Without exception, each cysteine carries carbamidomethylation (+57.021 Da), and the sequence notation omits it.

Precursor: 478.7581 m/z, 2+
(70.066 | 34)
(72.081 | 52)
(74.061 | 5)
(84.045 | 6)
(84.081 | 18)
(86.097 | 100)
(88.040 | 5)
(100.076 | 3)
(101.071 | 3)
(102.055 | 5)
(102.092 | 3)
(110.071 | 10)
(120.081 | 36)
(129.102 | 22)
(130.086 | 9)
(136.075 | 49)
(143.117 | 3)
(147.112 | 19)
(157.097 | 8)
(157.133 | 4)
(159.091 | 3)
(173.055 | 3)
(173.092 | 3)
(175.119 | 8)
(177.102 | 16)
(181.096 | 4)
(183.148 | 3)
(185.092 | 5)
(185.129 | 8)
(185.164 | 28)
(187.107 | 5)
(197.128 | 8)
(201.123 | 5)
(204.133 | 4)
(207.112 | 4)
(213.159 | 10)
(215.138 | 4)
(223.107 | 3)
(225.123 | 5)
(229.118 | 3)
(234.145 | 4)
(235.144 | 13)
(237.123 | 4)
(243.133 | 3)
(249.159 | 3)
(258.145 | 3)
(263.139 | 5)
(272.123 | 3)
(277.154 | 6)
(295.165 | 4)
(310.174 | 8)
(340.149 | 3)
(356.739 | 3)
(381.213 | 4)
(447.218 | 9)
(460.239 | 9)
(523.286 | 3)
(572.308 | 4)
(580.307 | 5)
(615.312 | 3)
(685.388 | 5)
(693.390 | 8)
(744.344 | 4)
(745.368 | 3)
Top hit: VLEAYFSK, likely
Neutral mass: 955.502 Da
Explained peaks:
m/z 86.097: imm. L/I
m/z 72.081: imm. V
m/z 136.075: imm. Y
m/z 120.081: imm. F
m/z 185.164: a(2)
m/z 129.102: y(1)-H2O
m/z 147.112: y(1)
m/z 84.081: imm. K-NH3
m/z 213.159: b(2)
m/z 130.086: y(1)-NH3
m/z 84.045: imm. E-H2O
m/z 102.055: imm. E
m/z 225.123: int. LE-H2O
m/z 234.145: y(2)
m/z 215.138: int. LE-CO
m/z 381.213: y(3)
m/z 243.133: int. LE
m/z 615.312: y(5)

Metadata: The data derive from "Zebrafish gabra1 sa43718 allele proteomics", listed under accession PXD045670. This one is from Danio rerio. Experimental condition: material: whole brain homogenate. Digestion: trypsin. Instrument used: Q Exactive.